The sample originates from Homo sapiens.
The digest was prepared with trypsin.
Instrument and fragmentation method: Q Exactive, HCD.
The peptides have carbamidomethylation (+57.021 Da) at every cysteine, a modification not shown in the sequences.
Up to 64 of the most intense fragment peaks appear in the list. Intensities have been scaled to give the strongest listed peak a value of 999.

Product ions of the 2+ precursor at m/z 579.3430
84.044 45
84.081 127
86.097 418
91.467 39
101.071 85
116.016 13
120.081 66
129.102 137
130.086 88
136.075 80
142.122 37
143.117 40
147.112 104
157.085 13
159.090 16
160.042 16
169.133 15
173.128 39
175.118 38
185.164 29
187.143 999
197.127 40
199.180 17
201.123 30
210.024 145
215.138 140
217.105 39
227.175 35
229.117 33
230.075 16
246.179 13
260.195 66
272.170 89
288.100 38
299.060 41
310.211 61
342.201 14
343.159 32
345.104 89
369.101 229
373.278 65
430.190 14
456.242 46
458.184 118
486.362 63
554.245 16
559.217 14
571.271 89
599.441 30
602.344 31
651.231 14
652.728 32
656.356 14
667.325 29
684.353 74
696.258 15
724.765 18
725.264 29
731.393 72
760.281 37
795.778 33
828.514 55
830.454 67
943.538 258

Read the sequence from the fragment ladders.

In neutral form, the 2+ precursor at m/z 579.3430 has a mass of 1156.671 Da.

y-ion ladder, read starting at the C-terminus, from H2O plus a proton (19.018):
y1 147.112: +128.094 = K
y2 260.195: +113.083 = L/I
y3 373.278: +113.083 = L/I
y4 486.362: +113.084 = L/I
y5 599.441: +113.079 = L/I
y7 828.514: +229.073 = maybe D + N; order not shown
y8 943.538: +115.024 = D
Spacing between the final y ion and MH+: 214.14 = maybe L/I + T; order not shown

These singly charged ions give only part of the sequence: [214.14 Da]D[229.073 Da]LLLLK. L = Leu or Ile.

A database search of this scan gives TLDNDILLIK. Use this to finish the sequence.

214.14 = TL (calculated 214.132)
229.073 = ND (calculated 229.070)
The whole peptide comes to 1156.670 Da, against 1156.671 measured.

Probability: 99%
Peak labels: a2 187.143, immonium L/I 86.097, y8 943.538, b2 215.138, y1-18 129.102, immonium K-17 84.081, int. LDND 458.184, y1 147.112, int. DND 345.104, y1-17 130.086, y2 260.195, y3 373.278, y4 486.362, y7 828.514, int. NDIL 456.242, b2-18 197.127, int. IL 227.175, int. LD 229.117, int. LDN 343.159, int. LD-28 201.123, y5 599.441, int. IL-28 199.180, int. DN 230.075, int. DIL 342.201